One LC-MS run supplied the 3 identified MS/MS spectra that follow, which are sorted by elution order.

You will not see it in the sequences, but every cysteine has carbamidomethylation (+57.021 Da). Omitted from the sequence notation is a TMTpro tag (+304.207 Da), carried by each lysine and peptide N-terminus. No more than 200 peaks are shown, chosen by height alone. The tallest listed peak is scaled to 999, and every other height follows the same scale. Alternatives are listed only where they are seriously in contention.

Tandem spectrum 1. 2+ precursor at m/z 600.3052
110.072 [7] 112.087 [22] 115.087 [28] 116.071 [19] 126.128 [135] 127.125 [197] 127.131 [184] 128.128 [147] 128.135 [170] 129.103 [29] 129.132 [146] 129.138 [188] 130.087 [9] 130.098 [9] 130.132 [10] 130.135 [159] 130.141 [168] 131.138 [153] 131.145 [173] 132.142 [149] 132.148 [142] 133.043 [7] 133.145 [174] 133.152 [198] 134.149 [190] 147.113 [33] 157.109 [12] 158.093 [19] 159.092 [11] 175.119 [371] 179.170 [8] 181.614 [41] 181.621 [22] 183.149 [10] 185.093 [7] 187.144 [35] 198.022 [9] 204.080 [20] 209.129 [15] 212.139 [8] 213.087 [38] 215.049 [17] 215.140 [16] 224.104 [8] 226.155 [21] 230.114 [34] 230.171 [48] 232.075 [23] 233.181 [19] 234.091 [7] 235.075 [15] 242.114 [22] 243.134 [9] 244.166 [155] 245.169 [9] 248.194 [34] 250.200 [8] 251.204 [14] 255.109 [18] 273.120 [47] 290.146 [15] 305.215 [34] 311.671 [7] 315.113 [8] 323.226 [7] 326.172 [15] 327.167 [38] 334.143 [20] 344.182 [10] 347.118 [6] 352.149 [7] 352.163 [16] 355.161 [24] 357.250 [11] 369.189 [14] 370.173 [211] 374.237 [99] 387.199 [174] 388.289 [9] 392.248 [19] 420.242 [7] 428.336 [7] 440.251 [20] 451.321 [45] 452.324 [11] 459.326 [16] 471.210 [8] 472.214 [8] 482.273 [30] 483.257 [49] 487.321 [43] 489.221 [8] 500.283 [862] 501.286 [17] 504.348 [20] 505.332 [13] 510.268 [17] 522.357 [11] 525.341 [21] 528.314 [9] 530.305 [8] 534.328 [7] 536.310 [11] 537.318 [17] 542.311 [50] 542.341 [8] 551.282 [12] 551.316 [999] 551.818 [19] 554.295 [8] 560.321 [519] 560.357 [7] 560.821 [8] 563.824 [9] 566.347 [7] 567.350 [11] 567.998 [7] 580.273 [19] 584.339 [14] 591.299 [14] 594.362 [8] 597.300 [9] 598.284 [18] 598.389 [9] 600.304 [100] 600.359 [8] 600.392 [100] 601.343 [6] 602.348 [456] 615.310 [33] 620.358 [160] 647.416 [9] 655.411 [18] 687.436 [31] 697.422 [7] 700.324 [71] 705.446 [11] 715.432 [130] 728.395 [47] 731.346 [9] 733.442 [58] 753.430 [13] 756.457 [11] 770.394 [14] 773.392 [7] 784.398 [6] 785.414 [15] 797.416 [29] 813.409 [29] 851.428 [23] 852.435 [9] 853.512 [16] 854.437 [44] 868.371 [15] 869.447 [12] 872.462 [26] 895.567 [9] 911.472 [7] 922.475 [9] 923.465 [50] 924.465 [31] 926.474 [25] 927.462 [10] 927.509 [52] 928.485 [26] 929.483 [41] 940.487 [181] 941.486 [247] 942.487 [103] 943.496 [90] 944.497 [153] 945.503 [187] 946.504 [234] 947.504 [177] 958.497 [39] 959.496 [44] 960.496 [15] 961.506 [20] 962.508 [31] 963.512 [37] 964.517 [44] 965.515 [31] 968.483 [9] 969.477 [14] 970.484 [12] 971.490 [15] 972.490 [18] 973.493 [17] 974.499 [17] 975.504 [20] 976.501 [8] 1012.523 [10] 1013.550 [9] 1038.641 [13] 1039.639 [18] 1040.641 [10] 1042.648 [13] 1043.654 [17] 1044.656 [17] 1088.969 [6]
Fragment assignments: 112.087: imm. R-NH3, 126.128: tag reporter, 127.125: tag reporter, 127.131: tag reporter, 128.128: tag reporter, 128.135: tag reporter, 129.132: tag reporter, 129.138: tag reporter, 130.132: tag reporter, 130.135: tag reporter, 130.141: tag reporter, 131.138: tag reporter, 131.145: tag reporter, 132.142: tag reporter, 132.148: tag reporter, 133.145: tag reporter, 133.152: tag reporter, 134.149: tag reporter, 157.109: y1-H2O, 158.093: y1-NH3, 175.119: y1, 185.093: internal PD-CO, 213.087: internal PD, 273.120: y2-NH3, 290.146: y2, 305.215: whole tag, 326.172: internal DLP, 369.189: y3-H2O, 370.173: y3-NH3, 387.199: y3, 472.214: b1, 482.273: y4-H2O, 483.257: y4-NH3, 487.321: b2-H3PO4, 500.283: y4, 501.286: y4 M+1, 551.316: precursor-H3PO4++, 551.818: precursor-H3PO4++ M+1, 591.299: precursor-H2O++, 597.300: y5-H2O, 598.284: y5-NH3, 600.304: precursor++, 602.348: b3-H3PO4, 615.310: y5, 700.324: b3, 715.432: b4-H3PO4, 728.395: y6, 785.414: a4, 813.409: b4, 927.509: b6-H3PO4
Match: S[Phospho]LDLPDR
Confidence in the match: almost certain, 99%

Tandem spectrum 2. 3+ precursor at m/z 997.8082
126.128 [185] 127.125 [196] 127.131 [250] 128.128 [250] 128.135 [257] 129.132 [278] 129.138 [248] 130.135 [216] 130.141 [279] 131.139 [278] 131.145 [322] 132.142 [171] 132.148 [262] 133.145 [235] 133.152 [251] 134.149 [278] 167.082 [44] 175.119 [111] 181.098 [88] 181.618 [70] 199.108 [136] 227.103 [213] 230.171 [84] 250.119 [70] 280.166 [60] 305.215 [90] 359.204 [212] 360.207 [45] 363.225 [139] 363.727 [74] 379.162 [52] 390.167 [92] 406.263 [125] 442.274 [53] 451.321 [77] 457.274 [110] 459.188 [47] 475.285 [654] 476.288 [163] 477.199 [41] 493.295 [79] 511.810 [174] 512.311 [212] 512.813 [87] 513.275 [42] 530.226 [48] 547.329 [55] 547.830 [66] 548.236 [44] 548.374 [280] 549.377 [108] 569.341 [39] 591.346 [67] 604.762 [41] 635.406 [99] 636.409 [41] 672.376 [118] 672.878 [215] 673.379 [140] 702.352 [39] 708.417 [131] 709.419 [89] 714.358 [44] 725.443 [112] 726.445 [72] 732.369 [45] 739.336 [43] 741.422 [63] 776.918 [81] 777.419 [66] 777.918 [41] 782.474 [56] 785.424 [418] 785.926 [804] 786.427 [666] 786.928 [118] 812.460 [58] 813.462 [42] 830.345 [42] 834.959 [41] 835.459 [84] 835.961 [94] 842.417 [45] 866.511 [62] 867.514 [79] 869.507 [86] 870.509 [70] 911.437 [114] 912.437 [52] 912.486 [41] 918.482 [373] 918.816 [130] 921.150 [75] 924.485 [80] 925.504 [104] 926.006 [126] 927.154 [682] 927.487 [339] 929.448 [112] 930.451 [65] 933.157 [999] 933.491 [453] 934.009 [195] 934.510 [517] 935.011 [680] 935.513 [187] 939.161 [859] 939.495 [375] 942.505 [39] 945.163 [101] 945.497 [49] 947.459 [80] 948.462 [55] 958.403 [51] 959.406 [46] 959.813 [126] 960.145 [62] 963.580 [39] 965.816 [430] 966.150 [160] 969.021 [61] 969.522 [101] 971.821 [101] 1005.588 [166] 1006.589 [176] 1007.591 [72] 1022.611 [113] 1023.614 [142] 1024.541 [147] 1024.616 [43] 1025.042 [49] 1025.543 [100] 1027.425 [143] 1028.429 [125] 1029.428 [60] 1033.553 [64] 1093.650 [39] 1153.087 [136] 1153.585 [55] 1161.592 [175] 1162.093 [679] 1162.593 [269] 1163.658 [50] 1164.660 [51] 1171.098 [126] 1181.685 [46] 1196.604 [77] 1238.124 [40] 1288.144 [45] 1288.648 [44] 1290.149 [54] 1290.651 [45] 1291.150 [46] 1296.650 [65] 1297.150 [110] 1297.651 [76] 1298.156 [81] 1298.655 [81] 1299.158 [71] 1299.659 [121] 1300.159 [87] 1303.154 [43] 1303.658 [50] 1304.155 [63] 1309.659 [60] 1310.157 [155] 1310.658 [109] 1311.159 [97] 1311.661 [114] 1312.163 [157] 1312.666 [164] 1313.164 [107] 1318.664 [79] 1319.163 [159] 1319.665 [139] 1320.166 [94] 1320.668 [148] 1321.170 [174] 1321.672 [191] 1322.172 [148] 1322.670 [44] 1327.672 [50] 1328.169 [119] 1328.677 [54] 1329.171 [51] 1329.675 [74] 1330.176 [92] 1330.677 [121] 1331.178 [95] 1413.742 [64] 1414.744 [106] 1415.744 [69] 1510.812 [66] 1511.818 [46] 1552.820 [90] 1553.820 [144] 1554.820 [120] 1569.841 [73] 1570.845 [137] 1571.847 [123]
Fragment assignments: 126.128: tag reporter, 127.125: tag reporter, 127.131: tag reporter, 128.128: tag reporter, 128.135: tag reporter, 129.132: tag reporter, 129.138: tag reporter, 130.135: tag reporter, 130.141: tag reporter, 131.139: tag reporter, 131.145: tag reporter, 132.142: tag reporter, 132.148: tag reporter, 133.145: tag reporter, 133.152: tag reporter, 134.149: tag reporter, 175.119: y1, 305.215: whole tag, 359.204: y3, 360.207: y3 M+1, 363.225: y6++, 363.727: y6++ M+1, 390.167: internal PEY, 406.263: b1, 475.285: b2-H3PO4, 476.288: b2-H3PO4 M+1, 477.199: internal PEYS, 511.810: y9++, 512.311: y9++ M+1, 512.813: y9++ M+2, 547.329: y10++, 547.830: y10++ M+1, 548.236: internal PEYSA, 672.376: y12++, 708.417: y6-NH3, 709.419: y6-NH3 M+1, 725.443: y6, 726.445: y6 M+1, 732.369: b4-H3PO4, 776.918: y14-NH3++, 777.419: y14-NH3++ M+1, 777.918: y14-NH3++ M+2, 785.424: y14++, 830.345: b4, 834.959: y15++, 925.504: y17-NH3++, 926.006: y17-NH3++ M+1, 934.009: y17++, 958.403: b5, 959.406: b5 M+1, 1005.588: y9-NH3, 1006.589: y9-NH3 M+1, 1007.591: y9-NH3 M+2, 1022.611: y9, 1023.614: y9 M+1, 1024.616: y9 M+2, 1027.425: b6-H3PO4, 1028.429: b6-H3PO4 M+1, 1029.428: b6-H3PO4 M+2, 1093.650: y10, 1163.658: y11-NH3, 1164.660: y11-NH3 M+1, 1552.820: y14-NH3, 1553.820: y14-NH3 M+1, 1554.820: y14-NH3 M+2, 1569.841: y14, 1570.845: y14 M+1, 1571.847: y14 M+2
Match: TS[Phospho]PCQS[Phospho]PTVPEYSAPSLPIRPSR
Confidence in the match: almost certain, 98%

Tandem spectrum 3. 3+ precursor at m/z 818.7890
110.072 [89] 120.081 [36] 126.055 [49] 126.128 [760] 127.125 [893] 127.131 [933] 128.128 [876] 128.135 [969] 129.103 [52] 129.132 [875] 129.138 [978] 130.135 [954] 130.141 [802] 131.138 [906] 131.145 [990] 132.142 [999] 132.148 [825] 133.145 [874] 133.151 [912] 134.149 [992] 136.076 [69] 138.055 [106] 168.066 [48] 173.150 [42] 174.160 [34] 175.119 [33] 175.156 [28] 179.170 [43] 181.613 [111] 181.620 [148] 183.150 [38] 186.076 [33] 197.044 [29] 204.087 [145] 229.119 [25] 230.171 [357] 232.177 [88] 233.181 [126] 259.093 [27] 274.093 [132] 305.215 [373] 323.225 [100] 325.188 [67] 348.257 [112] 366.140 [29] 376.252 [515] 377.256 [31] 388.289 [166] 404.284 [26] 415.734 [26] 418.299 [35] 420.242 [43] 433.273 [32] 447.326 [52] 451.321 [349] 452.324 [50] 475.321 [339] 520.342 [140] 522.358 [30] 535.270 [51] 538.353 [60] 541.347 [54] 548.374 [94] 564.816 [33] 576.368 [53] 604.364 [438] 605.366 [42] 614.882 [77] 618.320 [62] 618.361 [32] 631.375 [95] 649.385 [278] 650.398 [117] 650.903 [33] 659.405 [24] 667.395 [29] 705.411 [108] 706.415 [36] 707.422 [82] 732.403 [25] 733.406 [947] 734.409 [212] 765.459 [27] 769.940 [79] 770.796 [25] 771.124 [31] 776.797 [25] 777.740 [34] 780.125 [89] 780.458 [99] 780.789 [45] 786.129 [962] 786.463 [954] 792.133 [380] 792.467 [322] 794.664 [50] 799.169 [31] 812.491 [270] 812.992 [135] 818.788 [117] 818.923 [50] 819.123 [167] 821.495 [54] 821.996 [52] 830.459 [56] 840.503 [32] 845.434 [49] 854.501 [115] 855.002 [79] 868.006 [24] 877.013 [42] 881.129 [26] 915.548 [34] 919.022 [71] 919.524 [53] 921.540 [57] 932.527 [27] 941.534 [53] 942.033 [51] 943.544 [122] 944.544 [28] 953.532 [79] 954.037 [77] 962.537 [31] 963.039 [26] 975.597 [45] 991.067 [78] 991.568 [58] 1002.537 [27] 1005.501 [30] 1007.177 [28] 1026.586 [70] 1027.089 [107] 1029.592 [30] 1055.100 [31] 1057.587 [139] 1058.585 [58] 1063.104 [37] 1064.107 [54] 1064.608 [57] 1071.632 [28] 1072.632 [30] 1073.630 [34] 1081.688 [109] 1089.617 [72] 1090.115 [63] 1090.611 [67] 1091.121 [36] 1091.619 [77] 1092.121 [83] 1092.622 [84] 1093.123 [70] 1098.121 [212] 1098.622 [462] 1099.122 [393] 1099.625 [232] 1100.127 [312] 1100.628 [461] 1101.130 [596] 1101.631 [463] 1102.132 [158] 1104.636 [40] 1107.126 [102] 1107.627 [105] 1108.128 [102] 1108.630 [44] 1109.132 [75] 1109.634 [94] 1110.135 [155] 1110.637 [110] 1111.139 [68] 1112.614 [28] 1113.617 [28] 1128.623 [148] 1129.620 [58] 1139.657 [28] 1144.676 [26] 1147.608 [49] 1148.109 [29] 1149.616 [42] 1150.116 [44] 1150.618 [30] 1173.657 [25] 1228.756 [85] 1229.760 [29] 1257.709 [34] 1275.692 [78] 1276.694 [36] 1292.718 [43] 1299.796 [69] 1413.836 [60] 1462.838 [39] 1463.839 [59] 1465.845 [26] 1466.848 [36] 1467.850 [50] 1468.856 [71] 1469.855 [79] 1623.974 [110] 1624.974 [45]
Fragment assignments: 120.081: imm. F, 126.128: tag reporter, 127.125: tag reporter, 127.131: tag reporter, 128.128: tag reporter, 128.135: tag reporter, 129.132: tag reporter, 129.138: tag reporter, 130.135: tag reporter, 130.141: tag reporter, 131.138: tag reporter, 131.145: tag reporter, 132.142: tag reporter, 132.148: tag reporter, 133.145: tag reporter, 133.151: tag reporter, 134.149: tag reporter, 229.119: internal VE, 259.093: internal EE, 305.215: whole tag, 325.188: internal PLN, 348.257: a1, 376.252: b1, 377.256: b1 M+1, 447.326: a2, 451.321: y1, 452.324: y1 M+1, 475.321: b2, 520.342: y2-H3PO4, 541.347: y4-H3PO4++, 576.368: a3, 604.364: b3, 605.366: b3 M+1, 614.882: y5-H3PO4++, 618.320: y2, 649.385: y3-H3PO4, 650.398: y6-H3PO4++, 650.903: y6-H3PO4++ M+1, 705.411: a4, 706.415: a4 M+1, 707.422: y7-H3PO4++, 733.406: b4, 734.409: b4 M+1, 765.459: internal NAFK, 780.458: internal AFKE, 786.129: precursor-H3PO4+++, 786.463: precursor-H3PO4+++ M+1, 812.491: y9-H3PO4++, 812.992: y9-H3PO4++ M+1, 818.788: precursor+++, 819.123: precursor+++ M+1, 830.459: b5, 854.501: b10++, 855.002: b10++ M+1, 877.013: y10-H3PO4++, 915.548: a6, 919.022: b11++, 919.524: b11++ M+1, 941.534: y11-H3PO4++, 942.033: y11-H3PO4++ M+1, 943.544: b6, 944.544: b6 M+1, 953.532: b12-H3PO4++, 954.037: b12-H3PO4++ M+1, 975.597: internal PLNAFK, 991.067: y12-H3PO4++, 991.568: y12-H3PO4++ M+1, 1029.592: a7, 1057.587: b7, 1058.585: b7 M+1, 1081.688: y4-H3PO4, 1100.628: a8, 1101.631: a8 M+1, 1128.623: b8, 1129.620: b8 M+1, 1228.756: y5-H3PO4, 1229.760: y5-H3PO4 M+1, 1275.692: b9, 1276.694: b9 M+1, 1299.796: y6-H3PO4, 1413.836: y7-H3PO4, 1623.974: y9-H3PO4, 1624.974: y9-H3PO4 M+1
Match: AVEEPLNAFKES[Phospho]K
Confidence in the match: almost certain, 99%

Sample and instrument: The material is from Mus musculus. The study tests whether chronic continuous hypoxia (11% oxygen) prevents neurodegeneration in a mouse Parkinson's disease model made by intrastriatal injection of alpha-synuclein preformed fibrils, with alpha-synuclein monomer as the control. Substantia nigra proteomes and phosphoproteomes from four groups (monomer or fibril injection, each under normoxia or hypoxia) were quantified by TMTpro multiplexing. Substantia nigra lysed in urea/SDS EPPS buffer, reduced, alkylated, SP3 cleanup, Lys-C/trypsin digestion, TMTpro labelling and pooling; Fe-NTA phosphopeptide enrichment, flow-through for total proteome with basic reversed-phase fractionation; Orbitrap Fusion Lumos/Eclipse LC-MS/MS. Conditions of this sample: strain: C57BL/6J; material: substantia nigra; extract: phosphopeptide enrichment (Fe-NTA); method: TMTpro multiplex, Orbitrap LC-MS/MS; mixed conditions: alpha-synuclein monomer or preformed fibril injection, normoxia (21% oxygen) or hypoxia (11% oxygen). The protein sample was treated with trypsin for digestion. Fragmentation = HCD.